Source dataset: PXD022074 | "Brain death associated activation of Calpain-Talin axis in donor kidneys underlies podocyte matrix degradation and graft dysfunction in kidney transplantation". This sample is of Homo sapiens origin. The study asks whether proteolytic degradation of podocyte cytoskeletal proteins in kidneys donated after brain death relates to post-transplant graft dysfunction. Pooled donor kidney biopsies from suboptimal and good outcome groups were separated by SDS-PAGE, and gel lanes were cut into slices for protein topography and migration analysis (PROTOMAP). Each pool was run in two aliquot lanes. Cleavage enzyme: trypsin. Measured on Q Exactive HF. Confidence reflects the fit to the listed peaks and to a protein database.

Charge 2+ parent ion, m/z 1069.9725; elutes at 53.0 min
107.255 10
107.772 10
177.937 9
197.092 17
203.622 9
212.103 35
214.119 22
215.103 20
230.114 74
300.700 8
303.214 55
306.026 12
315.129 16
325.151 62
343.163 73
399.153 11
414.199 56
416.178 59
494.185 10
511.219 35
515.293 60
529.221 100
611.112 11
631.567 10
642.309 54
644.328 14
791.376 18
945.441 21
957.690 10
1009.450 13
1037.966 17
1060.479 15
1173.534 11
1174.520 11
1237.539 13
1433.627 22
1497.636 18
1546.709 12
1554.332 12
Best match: [+42.0106]-ATQADLMELDM[+15.9949]AM[+15.9949]EPDRK [99%]
Modified residues: acetylation on the N-terminus, oxidation on M11 and oxidation on M13
Theoretical neutral mass: 2137.9330 Da
Precursor error: -1.2 ppm
Intensity explained: 79%
Backbone bonds with an ion: 11 of 17
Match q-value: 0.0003
Protein: Catenin beta-1 (CTNNB1, P35222)
Protein's organism: Homo sapiens
Neutral mass: 2137.930 Da
Order taken from the database: A1-T2, M7-E8, L9-D10, M11-A12, P15-D16, R17-K18
Assignments:
303.214 → y2
515.293 → y4
644.328 → y5
791.376 → y6
1009.450 → y8
1237.539 → y10
1497.636 → y12
215.103 → b2
343.163 → b3
414.199 → b4
529.221 → b5
642.309 → b6
945.441 → y8-CH4SO
1060.479 → y9-CH4SO
197.092 → b2-H2O
325.151 → b3-H2O
511.219 → b5-H2O
212.103 → internal TQ-H2O
230.114 → internal TQ
315.129 → internal QAD
416.178 → internal TQAD